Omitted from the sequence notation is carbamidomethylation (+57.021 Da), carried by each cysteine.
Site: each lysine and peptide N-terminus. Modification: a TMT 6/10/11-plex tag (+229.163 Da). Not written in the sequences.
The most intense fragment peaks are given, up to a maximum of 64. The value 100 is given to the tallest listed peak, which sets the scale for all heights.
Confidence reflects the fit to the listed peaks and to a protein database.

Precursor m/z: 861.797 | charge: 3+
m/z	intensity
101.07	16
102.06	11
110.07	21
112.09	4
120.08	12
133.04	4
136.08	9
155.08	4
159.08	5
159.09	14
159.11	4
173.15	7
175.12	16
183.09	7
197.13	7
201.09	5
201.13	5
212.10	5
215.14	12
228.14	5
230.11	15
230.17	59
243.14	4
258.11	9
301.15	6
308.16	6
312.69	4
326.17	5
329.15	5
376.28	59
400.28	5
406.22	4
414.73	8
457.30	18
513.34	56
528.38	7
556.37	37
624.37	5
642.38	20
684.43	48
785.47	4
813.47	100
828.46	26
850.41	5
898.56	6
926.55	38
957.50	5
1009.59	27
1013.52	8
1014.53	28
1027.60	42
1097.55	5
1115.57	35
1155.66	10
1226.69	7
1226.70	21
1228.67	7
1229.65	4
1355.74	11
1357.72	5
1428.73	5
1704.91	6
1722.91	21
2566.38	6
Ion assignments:
- 376.28: y1
- 513.34: y2
- 642.38: y3
- 828.46: y4
- 414.73: y4 2+
- 957.50: y5
- 1014.53: y6
- 1115.57: y7
- 1228.67: y8
- 1428.73: y10
- 400.28: b2
- 457.30: b3
- 556.37: b4
- 684.43: b5
- 813.47: b6
- 926.55: b7
- 1027.60: b8
- 1155.66: b9
- 1226.70: b10
- 1355.74: b11
- 624.37: y3-H2O
- 312.69: y3-H2O 2+
- 406.22: y4-NH3 2+
- 1009.59: b8-H2O
- 528.38: a4
- 898.56: a7
- 159.08: TG internal
- 197.13: LT-H2O internal
- 201.09: AE internal
- 212.10: TQ-H2O internal
- 215.14: LT internal
- 228.14: VQ internal
- 230.11: TQ internal
- 243.14: EL internal
- 258.11: QE internal
- 301.15: TQA internal
- 329.15: QAE internal
- 101.07: Q immonium
- 102.06: E immonium
- 110.07: H immonium
- 159.09: W immonium
- 230.17: whole tag
Suggested sequence: GLGVQELTQAELTGEWEHK - 99%
Monoisotopic mass: 2582.3746 Da | Cleavages seen: 17 of 18 | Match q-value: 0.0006 | Source protein: DNA topoisomerase (topB, Q0K5G1) | Measured neutral mass: 2582.369 Da | Order taken from the database: G1-L2

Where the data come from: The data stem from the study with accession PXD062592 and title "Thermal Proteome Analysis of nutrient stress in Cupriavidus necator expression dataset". Sampled organism(s): Cupriavidus necator H16. Conditions of this sample: strain: H16; material: cells. The proteins were cleaved with trypsin. Mass spectrometer: Q Exactive. Multiply charged fragments may be listed at their singly charged m/z, since the data were charge-deconvoluted.